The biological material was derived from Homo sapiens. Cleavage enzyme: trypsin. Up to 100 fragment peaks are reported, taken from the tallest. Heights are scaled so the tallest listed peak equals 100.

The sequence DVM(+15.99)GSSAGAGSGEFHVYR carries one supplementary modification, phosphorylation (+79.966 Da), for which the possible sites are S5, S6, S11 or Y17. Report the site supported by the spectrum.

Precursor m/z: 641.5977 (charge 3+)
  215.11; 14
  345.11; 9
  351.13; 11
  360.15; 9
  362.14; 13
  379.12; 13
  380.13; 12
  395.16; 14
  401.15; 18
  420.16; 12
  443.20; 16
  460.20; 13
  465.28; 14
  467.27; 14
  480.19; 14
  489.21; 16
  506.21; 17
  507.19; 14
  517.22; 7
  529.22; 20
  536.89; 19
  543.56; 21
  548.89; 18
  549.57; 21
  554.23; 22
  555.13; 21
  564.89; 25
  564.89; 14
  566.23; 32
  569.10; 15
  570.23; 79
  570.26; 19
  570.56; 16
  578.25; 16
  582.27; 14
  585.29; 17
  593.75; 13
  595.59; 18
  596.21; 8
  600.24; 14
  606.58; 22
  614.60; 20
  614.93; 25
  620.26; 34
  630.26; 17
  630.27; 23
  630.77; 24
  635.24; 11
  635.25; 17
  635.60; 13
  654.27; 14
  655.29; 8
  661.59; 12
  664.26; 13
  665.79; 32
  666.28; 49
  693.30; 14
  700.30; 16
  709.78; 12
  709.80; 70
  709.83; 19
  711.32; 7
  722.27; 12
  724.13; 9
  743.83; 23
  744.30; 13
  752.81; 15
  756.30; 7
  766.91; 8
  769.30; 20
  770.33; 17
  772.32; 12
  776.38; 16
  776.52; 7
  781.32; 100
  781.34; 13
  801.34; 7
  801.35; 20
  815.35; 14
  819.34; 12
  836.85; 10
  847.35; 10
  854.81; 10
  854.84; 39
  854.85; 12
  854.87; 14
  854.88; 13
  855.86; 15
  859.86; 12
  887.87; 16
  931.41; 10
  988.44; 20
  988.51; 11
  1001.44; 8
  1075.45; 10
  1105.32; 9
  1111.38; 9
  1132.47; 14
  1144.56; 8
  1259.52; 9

The site that agrees with y3 at 517.22, y4 at 654.27 and y5 at 801.34 is Y17 and not S11. y9^2 at 566.23, y11^2 at 630.26 and y12^2 at 665.79 will fit Y17 but will not fit S6. The ions y9^2 at 566.23, y11^2 at 630.26 and y12^2 at 665.79 fit Y17 and not S5. It is on Y17, making the peptide DVM(+15.99)GSSAGAGSGEFHVY(+79.97)R.

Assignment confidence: almost certain, 99%
Identified fragments:
781.32: y15^2
570.23: y16^3
854.84: y16^2
620.26: prec-64^3
665.79: y12^2
566.23: y9^2
529.22: b6-64
401.15: b4-18
630.26: y11^2
700.30: y13-18^2
752.81: y14^2
654.27: y4
635.60: prec-18^3
664.26: b7
362.14: b3
744.30: b16-18^2
772.32: y15-18^2
1259.52: y11
517.22: y3
801.34: y5